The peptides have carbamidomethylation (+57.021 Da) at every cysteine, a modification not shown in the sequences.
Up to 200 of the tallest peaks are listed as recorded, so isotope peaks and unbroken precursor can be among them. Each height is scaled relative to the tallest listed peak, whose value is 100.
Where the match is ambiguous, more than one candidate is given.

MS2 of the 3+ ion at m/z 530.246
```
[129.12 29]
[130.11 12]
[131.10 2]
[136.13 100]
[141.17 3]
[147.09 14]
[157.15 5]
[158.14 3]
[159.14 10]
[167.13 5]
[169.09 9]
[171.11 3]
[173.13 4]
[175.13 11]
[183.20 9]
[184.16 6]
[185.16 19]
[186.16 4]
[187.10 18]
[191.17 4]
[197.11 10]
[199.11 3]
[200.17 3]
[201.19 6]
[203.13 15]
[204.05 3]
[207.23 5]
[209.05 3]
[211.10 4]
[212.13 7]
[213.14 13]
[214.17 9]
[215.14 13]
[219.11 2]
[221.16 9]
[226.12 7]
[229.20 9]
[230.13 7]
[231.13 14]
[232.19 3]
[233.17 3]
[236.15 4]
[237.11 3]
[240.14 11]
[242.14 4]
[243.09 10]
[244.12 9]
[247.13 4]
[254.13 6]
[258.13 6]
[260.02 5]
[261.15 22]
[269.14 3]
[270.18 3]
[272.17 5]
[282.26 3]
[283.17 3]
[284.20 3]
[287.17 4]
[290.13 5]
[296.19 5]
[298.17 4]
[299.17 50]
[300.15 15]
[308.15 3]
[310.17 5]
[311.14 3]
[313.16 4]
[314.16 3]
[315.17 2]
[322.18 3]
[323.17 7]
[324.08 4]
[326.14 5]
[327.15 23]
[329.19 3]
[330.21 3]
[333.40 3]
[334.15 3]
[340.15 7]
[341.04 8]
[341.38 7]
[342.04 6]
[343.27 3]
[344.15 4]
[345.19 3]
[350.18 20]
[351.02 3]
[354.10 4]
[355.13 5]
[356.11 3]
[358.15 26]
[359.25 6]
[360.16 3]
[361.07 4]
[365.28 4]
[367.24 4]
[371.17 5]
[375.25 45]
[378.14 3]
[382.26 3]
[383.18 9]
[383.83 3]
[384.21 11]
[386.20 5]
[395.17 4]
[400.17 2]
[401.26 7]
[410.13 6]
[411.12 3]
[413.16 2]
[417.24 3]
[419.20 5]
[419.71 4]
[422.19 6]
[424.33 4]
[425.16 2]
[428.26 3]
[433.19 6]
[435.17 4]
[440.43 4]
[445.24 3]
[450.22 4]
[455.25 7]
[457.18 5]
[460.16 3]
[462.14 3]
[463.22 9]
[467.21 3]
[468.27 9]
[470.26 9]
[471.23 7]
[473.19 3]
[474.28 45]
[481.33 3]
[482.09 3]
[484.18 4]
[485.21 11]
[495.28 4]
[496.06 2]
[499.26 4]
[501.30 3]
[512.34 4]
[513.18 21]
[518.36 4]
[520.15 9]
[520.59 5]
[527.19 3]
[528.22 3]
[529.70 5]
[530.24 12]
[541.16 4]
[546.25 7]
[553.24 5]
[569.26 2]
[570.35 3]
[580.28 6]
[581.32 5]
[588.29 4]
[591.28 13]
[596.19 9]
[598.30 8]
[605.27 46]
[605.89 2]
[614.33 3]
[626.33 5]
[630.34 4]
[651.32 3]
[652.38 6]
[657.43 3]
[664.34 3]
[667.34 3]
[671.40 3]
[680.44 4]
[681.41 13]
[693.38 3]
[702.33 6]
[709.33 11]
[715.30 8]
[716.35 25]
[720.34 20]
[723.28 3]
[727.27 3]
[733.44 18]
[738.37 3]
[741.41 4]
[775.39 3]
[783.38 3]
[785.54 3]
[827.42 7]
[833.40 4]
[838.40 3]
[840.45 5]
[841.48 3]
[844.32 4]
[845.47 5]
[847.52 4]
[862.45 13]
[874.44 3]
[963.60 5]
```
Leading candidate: YYGELTEQMVNNK
Match confidence: very strong
PTMs: none | Monoisotopic mass: 1587.7239 Da | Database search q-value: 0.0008 | Neutral mass: 1587.716 Da | Stretches of unproven order: none
Assigned peaks:
| m/z | ion |
|---|---|
| 147.09 | y1 +K |
| 261.15 | y2 +N |
| 375.25 | y3 +N |
| 474.28 | y4 +V |
| 605.27 | y5 +M |
| 733.44 | y6 +Q |
| 862.45 | y7 +E |
| 327.15 | b2 +YY |
| 384.21 | b3 +G |
| 513.18 | b4 +E |
| 626.33 | b5 +L |
| 129.12 | y1-18 |
| 358.15 | y3-17 |
| 716.35 | y6-17 |
| 709.33 | b6-18 |
| 299.17 | a2 |
| 485.21 | a4 |
| 598.30 | a5 |
| 136.13 | imm Y |
| 359.25 | y3-17 iso1 |

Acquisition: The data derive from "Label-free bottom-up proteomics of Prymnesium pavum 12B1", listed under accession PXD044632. The sample was sourced from Prymnesium parvum. Conditions of this sample: strain: 12B1; material: lyophilized cell pellet; extract: tryptic peptides (urea/SDS lysate). enzyme=trypsin. Fragmentation: HCD; instrument: Orbitrap Fusion. The fragment scans are low resolution (about ±0.5 m/z).